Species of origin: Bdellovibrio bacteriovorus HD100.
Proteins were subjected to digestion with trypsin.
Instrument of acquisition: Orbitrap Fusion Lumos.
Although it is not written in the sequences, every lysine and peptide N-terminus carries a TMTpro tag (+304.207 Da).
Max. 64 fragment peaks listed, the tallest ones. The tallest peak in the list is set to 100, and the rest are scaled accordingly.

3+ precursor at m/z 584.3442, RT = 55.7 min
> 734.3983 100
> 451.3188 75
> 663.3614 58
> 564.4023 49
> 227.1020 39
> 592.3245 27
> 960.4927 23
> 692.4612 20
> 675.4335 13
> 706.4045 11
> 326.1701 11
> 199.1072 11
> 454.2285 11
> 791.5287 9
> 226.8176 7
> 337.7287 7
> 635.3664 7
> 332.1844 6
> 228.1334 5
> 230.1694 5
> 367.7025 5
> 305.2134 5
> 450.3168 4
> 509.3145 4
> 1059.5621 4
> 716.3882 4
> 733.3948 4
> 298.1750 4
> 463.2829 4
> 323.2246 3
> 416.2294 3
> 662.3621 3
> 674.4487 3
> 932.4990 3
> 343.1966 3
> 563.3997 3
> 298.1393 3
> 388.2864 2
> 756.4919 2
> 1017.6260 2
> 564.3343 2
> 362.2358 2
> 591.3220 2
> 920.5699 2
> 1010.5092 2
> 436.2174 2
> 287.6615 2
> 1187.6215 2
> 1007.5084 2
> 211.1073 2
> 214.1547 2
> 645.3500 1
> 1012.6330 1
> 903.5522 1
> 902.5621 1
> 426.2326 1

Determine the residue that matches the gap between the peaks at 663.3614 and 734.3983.
The two peaks differ by 71.0369; this matches alanine (A), residue mass 71.0371.

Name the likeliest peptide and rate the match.
1) GTEAAPEVQIK (prob. 0.99)

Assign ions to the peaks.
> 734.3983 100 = b5
> 451.3188 75 = y1
> 663.3614 58 = b4
> 564.4023 49 = y2
> 227.1020 39 = internal PE
> 592.3245 27 = b3
> 960.4927 23 = b7
> 692.4612 20 = y3
> 675.4335 13 = y3-NH3
> 706.4045 11 = a5
> 326.1701 11 = internal PEV
> 199.1072 11 = internal PE-CO
> 454.2285 11 = internal PEVQ
> 791.5287 9 = y4
> 226.8176 7 = n/a
> 337.7287 7 = n/a
> 635.3664 7 = a4
> 332.1844 6 = n/a
> 228.1334 5 = internal VQ
> 230.1694 5 = n/a
> 367.7025 5 = n/a
> 305.2134 5 = tag ion
> 450.3168 4 = n/a
> 509.3145 4 = y6 2+
> 1059.5621 4 = b8
> 716.3882 4 = b5-H2O
> 733.3948 4 = n/a
> 298.1750 4 = n/a
> 463.2829 4 = b2
> 323.2246 3 = n/a
> 416.2294 3 = n/a
> 662.3621 3 = n/a
> 674.4487 3 = y3-H2O
> 932.4990 3 = a7
> 343.1966 3 = n/a
> 563.3997 3 = n/a
> 298.1393 3 = internal APE
> 388.2864 2 = n/a
> 756.4919 2 = n/a
> 1017.6260 2 = y6
> 564.3343 2 = a3
> 362.2358 2 = b1
> 591.3220 2 = n/a
> 920.5699 2 = y5
> 1010.5092 2 = n/a
> 436.2174 2 = n/a
> 287.6615 2 = n/a
> 1187.6215 2 = b9
> 1007.5084 2 = n/a
> 211.1073 2 = n/a
> 214.1547 2 = n/a
> 645.3500 1 = b4-H2O
> 1012.6330 1 = n/a
> 903.5522 1 = y5-NH3
> 902.5621 1 = y5-H2O
> 426.2326 1 = n/a

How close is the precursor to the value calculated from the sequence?
The mass error is -0.8 ppm, as the calculated m/z is 584.3447.